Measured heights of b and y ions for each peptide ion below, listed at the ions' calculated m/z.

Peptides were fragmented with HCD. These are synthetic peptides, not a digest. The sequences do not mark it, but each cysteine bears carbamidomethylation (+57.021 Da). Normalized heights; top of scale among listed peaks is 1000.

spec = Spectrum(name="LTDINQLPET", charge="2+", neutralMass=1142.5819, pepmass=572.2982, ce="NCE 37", productMz=[120.066,215.139,249.108,330.166,346.161,443.250,459.245,557.293,685.352,798.436], int=[393,158,117,393,1000,160,85,141,225,58], annotation=["y1","b2","y2","b3","y3","b4","y4","b5","b6","b7"])

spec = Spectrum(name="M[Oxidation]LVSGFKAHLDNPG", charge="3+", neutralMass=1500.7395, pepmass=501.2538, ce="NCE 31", productMz=[173.092,261.127,287.135,360.195,425.728,426.222,447.227,494.258,504.249,528.267,550.800,571.783,608.313,621.317,665.335,850.449,851.437,987.508,1055.527], int=[1000,232,24,252,6,3,15,25,11,5,16,22,97,30,105,15,10,13,3], annotation=["y2","b2","y3","b3","b8²⁺","y8²⁺","b4","b9²⁺","b5","y10²⁺","b10²⁺","y11²⁺","b11²⁺","y12²⁺","b12²⁺","b8","y8","b9","y10"])

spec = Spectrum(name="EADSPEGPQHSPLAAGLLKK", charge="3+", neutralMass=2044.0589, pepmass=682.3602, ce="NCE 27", productMz=[147.113,201.087,275.208,315.221,316.114,350.739,388.292,403.146,455.808,499.324,500.199,558.397,567.853,568.236,629.241,629.434,673.305,680.409,700.472,708.920,773.441,821.967,865.483,910.608,922.997,958.515,997.640,1134.699], int=[21,73,19,12,39,23,13,45,47,24,8,40,35,9,9,52,10,120,84,390,101,1000,208,92,337,31,27,17], annotation=["y1","b2","y2","y6²⁺","b3","y7²⁺","y3","b4","y9²⁺","y10²⁺","b5","y5","y11²⁺","b11²⁺","b6","y6","b13²⁺","y13²⁺","y7","y14²⁺","y15²⁺","y16²⁺","y17²⁺","y9","y18²⁺","y19²⁺","y10","y11"])

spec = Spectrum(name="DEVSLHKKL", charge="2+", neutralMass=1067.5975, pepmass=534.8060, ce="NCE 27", productMz=[245.077,260.197,344.145,388.292,412.771,431.177,469.259,477.293,525.351,638.435,681.320,725.467,809.415,824.535], int=[1000,275,183,177,606,92,781,315,211,149,108,702,255,374], annotation=["b2","y2","b3","y3","y7²⁺","b4","b8²⁺","y8²⁺","y4","y5","b6","y6","b7","y7"])